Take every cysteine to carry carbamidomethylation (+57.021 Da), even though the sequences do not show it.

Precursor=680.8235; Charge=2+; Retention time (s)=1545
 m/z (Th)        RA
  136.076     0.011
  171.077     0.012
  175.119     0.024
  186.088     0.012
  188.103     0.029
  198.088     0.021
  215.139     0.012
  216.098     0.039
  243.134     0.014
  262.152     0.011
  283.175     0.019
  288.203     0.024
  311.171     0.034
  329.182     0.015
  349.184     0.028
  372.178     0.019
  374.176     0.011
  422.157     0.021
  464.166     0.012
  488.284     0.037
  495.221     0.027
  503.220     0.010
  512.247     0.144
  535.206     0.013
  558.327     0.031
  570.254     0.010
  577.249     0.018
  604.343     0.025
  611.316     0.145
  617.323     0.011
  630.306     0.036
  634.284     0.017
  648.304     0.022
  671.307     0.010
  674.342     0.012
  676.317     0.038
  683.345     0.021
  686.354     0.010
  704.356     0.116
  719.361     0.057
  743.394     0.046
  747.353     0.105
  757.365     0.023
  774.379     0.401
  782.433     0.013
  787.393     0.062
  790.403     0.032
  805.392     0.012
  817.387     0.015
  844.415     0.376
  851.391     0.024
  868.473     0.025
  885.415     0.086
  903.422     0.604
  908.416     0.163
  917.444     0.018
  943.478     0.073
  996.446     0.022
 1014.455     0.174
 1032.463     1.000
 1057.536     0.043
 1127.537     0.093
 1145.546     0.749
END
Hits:
1. NTLEEYVYSSR 99%
Precursor mass error: +1.3 ppm; Matched intensity: 69%; Bond coverage: 9 of 10; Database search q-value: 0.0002; Source protein: Uncharacterized protein (PPAR00522_LOCUS9772, A0A7S0V3W5); Location: 137-147; Precursor neutral mass: 1359.632 Da; Residues the ladder does not order: N1-T2
Interpreted peaks: 1032.46: y8, 1145.55: y9, 903.42: y7, 774.38: y6, 1014.46: y8-H2O, 611.32: y5, 512.25: y4, 1127.54: y9-H2O, 885.42: y7-H2O, 216.10: b2, 311.17: b3-H2O, 188.10: a2, 349.18: y3, 495.22: y4-NH3, 175.12: y1, 422.16: internal EEY, 198.09: b2-H2O, 372.18: internal LEE, 329.18: b3, 243.13: internal LE, 215.14: internal TL, 136.08: imm Y, 262.15: y2

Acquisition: Source species: Polytomella sp. SAG 198.80. Recorded for this sample: strain: SAG 198.80; material: cells; medium: HAP medium with acetate (1 gC/L); time: exponential growth phase. Digest: trypsin. The spectra were recorded on Q Exactive HF.